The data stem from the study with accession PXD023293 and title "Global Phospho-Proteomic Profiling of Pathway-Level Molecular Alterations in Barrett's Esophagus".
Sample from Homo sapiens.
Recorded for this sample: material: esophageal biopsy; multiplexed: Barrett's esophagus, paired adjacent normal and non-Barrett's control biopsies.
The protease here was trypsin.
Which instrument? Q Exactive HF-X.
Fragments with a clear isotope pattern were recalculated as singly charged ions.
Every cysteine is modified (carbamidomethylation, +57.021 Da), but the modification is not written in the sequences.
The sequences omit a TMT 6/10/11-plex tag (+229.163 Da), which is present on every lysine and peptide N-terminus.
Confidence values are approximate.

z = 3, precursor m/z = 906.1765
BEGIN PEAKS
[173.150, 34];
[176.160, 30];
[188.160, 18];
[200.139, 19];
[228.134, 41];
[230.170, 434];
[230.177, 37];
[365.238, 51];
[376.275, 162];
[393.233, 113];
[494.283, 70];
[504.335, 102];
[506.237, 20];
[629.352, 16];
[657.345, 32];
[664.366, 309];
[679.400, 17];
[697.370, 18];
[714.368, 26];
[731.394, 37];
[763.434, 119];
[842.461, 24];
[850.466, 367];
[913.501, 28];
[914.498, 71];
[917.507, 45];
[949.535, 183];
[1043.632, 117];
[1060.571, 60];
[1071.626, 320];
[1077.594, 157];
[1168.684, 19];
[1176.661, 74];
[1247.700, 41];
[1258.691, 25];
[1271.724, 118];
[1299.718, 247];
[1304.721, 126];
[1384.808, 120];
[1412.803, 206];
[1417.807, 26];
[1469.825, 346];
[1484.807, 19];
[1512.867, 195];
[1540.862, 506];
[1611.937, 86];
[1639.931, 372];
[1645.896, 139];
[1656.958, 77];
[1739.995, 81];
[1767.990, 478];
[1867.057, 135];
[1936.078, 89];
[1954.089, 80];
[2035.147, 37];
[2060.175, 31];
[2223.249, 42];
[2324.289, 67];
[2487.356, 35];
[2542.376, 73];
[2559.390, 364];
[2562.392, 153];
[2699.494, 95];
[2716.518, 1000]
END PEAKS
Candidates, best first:
#1 YTYGKPMLGAVQVSVCQK: 99%
Modifications: only the fixed ones
Theoretical neutral mass: 2715.5061 Da
Precursor mass error: +0.6 ppm
Matched intensity: 86%
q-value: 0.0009
From protein: Alpha-2-macroglobulin-like protein 1 (A2ML1, A8K2U0)
Protein positions: 244-261
Taxon: Homo sapiens
Annotation: 200.139 internal VQ-CO, 228.134 internal VQ, 230.170 cleaved tag, 365.238 a1, 376.275 y1, 393.233 b1, 494.283 b2, 504.335 y2, 629.352 a3, 657.345 b3, 664.366 y3, 679.400 internal TYGK, 714.368 b4, 763.434 y4, 850.466 y5, 949.535 y6, 1043.632 a5, 1060.571 y7-NH3, 1071.626 b5, 1077.594 y7, 1168.684 b6, 1176.661 y8, 1247.700 y9, 1271.724 a7, 1299.718 b7, 1304.721 y10, 1384.808 a8, 1412.803 b8, 1417.807 y11, 1469.825 b9, 1512.867 a10, 1540.862 b10, 1611.937 a11, 1639.931 b11, 1645.896 y13, 1739.995 a12, 1767.990 b12, 1867.057 b13, 1936.078 b14-H2O, 1954.089 b14, 2035.147 b15-H2O, 2060.175 y15, 2223.249 y16, 2324.289 y17, 2716.518 parent